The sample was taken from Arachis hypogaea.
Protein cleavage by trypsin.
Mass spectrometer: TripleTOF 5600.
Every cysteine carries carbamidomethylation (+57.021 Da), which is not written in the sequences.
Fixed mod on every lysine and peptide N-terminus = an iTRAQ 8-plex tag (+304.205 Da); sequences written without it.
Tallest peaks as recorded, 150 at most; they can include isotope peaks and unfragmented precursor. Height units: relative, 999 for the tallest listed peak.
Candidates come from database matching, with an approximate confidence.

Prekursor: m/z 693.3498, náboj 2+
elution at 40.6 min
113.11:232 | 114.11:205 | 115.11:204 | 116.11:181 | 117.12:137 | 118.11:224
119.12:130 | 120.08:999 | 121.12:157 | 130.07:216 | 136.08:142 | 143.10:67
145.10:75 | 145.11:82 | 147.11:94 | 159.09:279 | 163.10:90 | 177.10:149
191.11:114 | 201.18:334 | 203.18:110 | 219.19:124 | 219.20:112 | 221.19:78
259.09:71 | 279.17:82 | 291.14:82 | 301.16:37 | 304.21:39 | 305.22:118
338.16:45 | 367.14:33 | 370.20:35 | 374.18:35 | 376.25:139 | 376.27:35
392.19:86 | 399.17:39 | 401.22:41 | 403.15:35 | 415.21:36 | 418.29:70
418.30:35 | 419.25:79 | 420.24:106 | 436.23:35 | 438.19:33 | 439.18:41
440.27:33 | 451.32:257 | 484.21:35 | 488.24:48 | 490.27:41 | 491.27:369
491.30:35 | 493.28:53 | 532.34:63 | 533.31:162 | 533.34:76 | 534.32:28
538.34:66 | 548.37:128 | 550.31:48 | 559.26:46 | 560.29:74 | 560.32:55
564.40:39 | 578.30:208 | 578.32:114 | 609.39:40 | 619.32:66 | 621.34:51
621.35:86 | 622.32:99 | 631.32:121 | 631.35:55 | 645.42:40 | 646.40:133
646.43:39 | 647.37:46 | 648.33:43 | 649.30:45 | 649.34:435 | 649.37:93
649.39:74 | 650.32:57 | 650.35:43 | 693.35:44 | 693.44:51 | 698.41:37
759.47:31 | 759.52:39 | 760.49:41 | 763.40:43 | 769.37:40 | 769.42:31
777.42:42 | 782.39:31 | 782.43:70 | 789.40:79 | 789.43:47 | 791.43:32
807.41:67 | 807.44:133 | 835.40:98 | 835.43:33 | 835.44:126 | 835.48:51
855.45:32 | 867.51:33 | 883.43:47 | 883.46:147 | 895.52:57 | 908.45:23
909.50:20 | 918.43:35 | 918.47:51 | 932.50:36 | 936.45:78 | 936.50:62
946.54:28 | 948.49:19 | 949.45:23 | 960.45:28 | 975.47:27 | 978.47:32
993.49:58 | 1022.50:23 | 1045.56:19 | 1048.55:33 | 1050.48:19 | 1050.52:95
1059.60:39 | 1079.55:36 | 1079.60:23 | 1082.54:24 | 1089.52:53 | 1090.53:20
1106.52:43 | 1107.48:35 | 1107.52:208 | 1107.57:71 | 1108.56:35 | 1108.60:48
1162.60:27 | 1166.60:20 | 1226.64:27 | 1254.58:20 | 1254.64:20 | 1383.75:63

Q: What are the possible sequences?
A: ADSAWTGGGFL (prob. 99%)

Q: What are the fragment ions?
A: 279.17 [y2] | 376.25 [b1] | 491.27 [b2] | 578.30 [b3] | 649.34 [b4] | 835.44 [b5] | 936.45 [b6] | 993.49 [b7] | 1050.52 [b8] | 1107.52 [b9] | 1254.58 [b10] | 560.29 [b3-H2O] | 631.35 [b4-H2O] | 918.47 [b6-H2O] | 975.47 [b7-H2O] | 1089.52 [b9-H2O] | 550.31 [a3] | 159.09 [immonium W] | 113.11 [reporter ion] | 114.11 [reporter ion] | 115.11 [reporter ion] | 116.11 [reporter ion] | 117.12 [reporter ion] | 118.11 [reporter ion] | 119.12 [reporter ion] | 121.12 [reporter ion] | 1090.53 [b9-H2O+i]

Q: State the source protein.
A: Arf-GAP domain-containing protein (Ahy_A06g027855, A0A445CQ26), residues 552 to 562.